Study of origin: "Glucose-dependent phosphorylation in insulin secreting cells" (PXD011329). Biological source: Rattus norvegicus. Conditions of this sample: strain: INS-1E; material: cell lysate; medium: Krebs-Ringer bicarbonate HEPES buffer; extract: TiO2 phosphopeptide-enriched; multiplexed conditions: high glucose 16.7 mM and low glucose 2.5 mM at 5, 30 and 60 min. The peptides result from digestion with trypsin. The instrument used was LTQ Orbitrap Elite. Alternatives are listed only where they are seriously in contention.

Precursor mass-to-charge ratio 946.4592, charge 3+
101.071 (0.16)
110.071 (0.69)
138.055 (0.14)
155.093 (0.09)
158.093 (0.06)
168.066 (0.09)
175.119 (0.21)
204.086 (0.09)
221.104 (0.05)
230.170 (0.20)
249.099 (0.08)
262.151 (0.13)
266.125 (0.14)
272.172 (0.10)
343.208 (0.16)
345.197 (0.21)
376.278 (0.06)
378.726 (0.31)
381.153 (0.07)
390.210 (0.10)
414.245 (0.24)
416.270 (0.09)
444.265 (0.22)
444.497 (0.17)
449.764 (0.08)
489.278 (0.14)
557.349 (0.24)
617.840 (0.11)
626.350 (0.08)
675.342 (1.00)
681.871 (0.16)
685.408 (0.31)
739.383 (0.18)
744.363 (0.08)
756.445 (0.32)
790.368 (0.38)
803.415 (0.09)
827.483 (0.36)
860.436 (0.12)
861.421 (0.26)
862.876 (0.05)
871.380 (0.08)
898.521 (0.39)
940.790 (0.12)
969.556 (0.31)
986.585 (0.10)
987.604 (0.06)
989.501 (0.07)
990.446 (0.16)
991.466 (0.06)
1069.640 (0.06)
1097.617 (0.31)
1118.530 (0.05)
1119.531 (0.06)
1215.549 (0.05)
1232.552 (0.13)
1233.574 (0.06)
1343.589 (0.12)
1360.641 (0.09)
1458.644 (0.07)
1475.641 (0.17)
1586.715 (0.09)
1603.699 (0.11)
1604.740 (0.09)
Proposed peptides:
1. [TMT6plex]-DVLQAAAAQHQDQNQEAN[Deamidated]GEVQSR, 99%
Molecular formula: C112[13C]4H186N37[15N]O45 | Calculated mass: 2836.3539 Da | Bonds covered: 21 of 23 | Protein's organism: Rattus norvegicus | Observed mass: 2836.356 Da
Peak annotations: 675.342 [y6], 110.071 [Imm-H], 898.521 [b7], 790.368 [y7], 827.483 [b6], 756.445 [b5], 1097.617 [b9], 685.408 [b4], 969.556 [b8], 557.349 [b3], 444.265 [b2], 345.197 [b1], 175.119 [y1], 230.170 [tag ion], 739.383 [b12++], 1475.641 [y13], 681.871 [b11++], 101.071 [Imm-Q], 990.446 [y9], 489.278 [y4], 266.125 [int(QH)], 262.151 [y2], 1232.552 [y11], 940.790 [parent-NH3+++], 1343.589 [y12-NH3], 860.436 [b14++], 617.840 [b10++], 1603.699 [y14], 390.210 [y3], 416.270 [a2], 803.415 [b13++], 381.153 [int(HQD)], 158.093 [y1-NH3]